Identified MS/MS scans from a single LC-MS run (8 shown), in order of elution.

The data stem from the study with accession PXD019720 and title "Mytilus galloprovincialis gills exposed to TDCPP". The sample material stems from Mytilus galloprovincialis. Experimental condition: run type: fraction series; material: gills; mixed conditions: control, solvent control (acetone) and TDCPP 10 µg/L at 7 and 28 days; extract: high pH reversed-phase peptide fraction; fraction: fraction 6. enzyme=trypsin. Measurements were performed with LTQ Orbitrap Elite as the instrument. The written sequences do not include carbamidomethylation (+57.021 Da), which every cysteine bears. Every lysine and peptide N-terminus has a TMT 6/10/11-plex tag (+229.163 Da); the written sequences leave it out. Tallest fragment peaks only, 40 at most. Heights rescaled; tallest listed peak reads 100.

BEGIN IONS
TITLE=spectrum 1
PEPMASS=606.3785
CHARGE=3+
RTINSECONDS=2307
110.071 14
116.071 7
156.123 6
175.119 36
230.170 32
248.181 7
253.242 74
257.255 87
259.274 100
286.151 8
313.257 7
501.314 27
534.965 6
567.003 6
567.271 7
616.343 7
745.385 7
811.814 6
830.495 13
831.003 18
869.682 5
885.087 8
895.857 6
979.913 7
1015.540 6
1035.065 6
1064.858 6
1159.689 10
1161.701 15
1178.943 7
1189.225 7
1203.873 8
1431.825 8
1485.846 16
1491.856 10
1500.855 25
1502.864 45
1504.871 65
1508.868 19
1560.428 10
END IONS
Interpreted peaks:
mz,ion
175.12,y1 +R
501.31,y4 +VVQ
616.34,y5 +D
745.39,y6 +E
286.15,y2-NH3
230.17,cleaved tag
Possible peptides:
1. KKQEDVVQR 0.90
Modified residues: only the fixed ones
Chemical formula: C71[13C]12H144N19[15N]3O22
Calculated monoisotopic mass: 1816.1139 Da

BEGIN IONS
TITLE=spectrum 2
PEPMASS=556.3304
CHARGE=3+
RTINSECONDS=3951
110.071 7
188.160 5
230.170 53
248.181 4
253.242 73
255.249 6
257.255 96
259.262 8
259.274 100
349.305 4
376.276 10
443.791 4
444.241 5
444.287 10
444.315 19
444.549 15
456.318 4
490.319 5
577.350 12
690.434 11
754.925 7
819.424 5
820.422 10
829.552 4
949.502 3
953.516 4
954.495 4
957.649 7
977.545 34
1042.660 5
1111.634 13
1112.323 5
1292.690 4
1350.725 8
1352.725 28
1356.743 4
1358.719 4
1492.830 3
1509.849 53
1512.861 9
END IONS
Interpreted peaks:
mz,ion
376.28,y1 +K
490.32,y2 +N
577.35,y3 +S
690.43,y4 +I
977.55,b5
230.17,cleaved tag
Possible peptides:
1. MKGSDISNK 0.90
Modified residues: only the fixed ones
Chemical formula: C63[13C]12H130N15[15N]3O21S
Calculated monoisotopic mass: 1665.9692 Da

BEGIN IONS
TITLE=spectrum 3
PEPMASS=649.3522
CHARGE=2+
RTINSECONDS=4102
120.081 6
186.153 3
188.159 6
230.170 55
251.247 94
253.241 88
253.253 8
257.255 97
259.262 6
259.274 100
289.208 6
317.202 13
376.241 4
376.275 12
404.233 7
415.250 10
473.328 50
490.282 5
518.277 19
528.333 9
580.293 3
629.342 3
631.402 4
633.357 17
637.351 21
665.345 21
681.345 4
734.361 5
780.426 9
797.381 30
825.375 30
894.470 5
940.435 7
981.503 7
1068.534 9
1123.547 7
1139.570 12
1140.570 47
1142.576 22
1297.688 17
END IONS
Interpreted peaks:
mz,ion
376.28,y1 +K
473.33,y2 +P
633.36,y3 +C
780.43,y4 +F
894.47,y5 +N
981.50,y6 +S
317.20,b1 +S
404.23,b2 +S
518.28,b3 +N
665.35,b4 +F
825.38,b5 +C
289.21,a1
376.24,a2
490.28,a3
637.35,a4
797.38,a5
1297.69,parent
120.08,F immonium
230.17,cleaved tag
Possible peptides:
1. SSNFCPK 0.99
Modified residues: only the fixed ones
Chemical formula: C51[13C]8H94N12[15N]2O16S
Calculated monoisotopic mass: 1296.6902 Da

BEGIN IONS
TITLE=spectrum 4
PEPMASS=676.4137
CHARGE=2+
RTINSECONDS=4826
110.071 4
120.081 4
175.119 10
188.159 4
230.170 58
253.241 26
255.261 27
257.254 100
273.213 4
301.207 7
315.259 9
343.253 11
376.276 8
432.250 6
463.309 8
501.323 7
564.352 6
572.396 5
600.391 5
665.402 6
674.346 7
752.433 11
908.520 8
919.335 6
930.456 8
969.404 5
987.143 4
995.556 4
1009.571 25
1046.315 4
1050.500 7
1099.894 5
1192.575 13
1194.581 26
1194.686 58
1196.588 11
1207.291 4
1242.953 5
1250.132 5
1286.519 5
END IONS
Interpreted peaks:
mz,ion
376.28,y1 +K
463.31,y2 +S
564.35,y3 +T
665.40,y4 +T
752.43,y5 +S
908.52,y7 +GV
1009.57,y8 +T
343.25,b1 +I
501.32,b3 +TG
600.39,b4 +V
315.26,a1
572.40,a4
230.17,cleaved tag
Possible peptides:
1. ITGVSTTSK 0.99
Modified residues: only the fixed ones
Chemical formula: C53[13C]8H108N12[15N]2O19
Calculated monoisotopic mass: 1350.8124 Da

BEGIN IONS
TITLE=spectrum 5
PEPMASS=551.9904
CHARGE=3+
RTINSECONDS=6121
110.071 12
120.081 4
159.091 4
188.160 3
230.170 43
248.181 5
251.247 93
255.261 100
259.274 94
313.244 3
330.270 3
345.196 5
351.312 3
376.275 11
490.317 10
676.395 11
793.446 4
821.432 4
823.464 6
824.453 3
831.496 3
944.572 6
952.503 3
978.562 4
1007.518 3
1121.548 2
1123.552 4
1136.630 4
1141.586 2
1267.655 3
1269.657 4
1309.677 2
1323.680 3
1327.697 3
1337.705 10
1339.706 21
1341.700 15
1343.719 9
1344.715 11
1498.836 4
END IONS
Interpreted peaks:
mz,ion
376.28,y1 +K
490.32,y2 +N
676.40,y3 +W
823.46,y4 +F
952.50,y5 +E
345.20,b1 +D
831.50,b3 +KE
978.56,b4 +F
120.08,F immonium
159.09,W immonium
230.17,cleaved tag
Possible peptides:
1. DKEFWNK 0.90
Modified residues: only the fixed ones
Chemical formula: C69[13C]12H123N14[15N]3O19
Calculated monoisotopic mass: 1652.9495 Da

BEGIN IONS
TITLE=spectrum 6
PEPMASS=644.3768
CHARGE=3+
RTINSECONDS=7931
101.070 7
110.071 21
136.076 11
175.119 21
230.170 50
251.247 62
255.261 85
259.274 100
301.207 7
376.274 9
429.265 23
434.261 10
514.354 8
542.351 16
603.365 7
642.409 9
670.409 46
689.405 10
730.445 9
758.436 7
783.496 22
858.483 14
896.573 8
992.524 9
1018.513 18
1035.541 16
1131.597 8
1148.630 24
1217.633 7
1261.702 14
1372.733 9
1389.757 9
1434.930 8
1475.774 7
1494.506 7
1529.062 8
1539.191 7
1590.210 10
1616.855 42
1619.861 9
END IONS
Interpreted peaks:
mz,ion
175.12,y1 +R
1035.54,y6
1148.63,y7 +L
1261.70,y8 +I
1389.76,y9 +Q
301.21,b1 +A
429.27,b2 +Q
542.35,b3 +L
670.41,b4 +Q
783.50,b5 +I
896.57,b6 +L
858.48,y5-NH3
1018.51,y6-NH3
1131.60,y7-NH3
1372.73,y9-NH3
514.35,a3
642.41,a4
101.07,Q immonium
230.17,cleaved tag
Possible peptides:
1. AQLQILCDDLKR 0.99
Modified residues: only the fixed ones
Chemical formula: C78[13C]8H149N21[15N]2O24S
Calculated monoisotopic mass: 1930.1076 Da

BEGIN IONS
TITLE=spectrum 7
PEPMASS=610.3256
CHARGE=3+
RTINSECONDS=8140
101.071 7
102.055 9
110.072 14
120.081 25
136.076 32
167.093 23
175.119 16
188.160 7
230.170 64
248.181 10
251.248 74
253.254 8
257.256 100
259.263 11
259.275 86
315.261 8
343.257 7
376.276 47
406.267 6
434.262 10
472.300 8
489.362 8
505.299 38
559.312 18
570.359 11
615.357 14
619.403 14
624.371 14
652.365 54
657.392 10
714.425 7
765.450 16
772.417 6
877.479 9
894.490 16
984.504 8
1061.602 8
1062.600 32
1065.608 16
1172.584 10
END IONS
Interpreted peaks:
mz,ion
175.12,y1 +R
615.36,y5
714.43,y6 +V
559.31,b3 +MPT
984.50,b7
101.07,Q immonium
230.17,cleaved tag
Possible peptides:
1. MPTPVNDMVLAQQR 0.90
Modified residues: only the fixed ones
Chemical formula: C75[13C]4H134N21[15N]O23S2
Calculated monoisotopic mass: 1827.9538 Da

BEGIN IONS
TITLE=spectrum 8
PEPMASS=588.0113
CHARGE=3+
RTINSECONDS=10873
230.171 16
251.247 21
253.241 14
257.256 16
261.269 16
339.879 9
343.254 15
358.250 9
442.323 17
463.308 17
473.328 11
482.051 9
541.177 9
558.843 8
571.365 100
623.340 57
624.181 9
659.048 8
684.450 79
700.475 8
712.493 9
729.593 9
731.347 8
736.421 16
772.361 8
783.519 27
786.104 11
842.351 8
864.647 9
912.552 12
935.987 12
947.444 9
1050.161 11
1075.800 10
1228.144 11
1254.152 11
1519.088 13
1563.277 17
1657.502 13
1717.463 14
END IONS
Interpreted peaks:
mz,ion
463.31,y2 +SK
623.34,y3 +C
736.42,y4 +L
343.25,b1 +L
442.32,b2 +V
571.37,b3 +E
684.45,b4 +I
783.52,b5 +V
912.55,b6 +E
230.17,cleaved tag
Possible peptides:
1. LVEIVENLCSK 0.99
Modified residues: only the fixed ones
Chemical formula: C72[13C]8H138N16[15N]2O23S
Calculated monoisotopic mass: 1761.0112 Da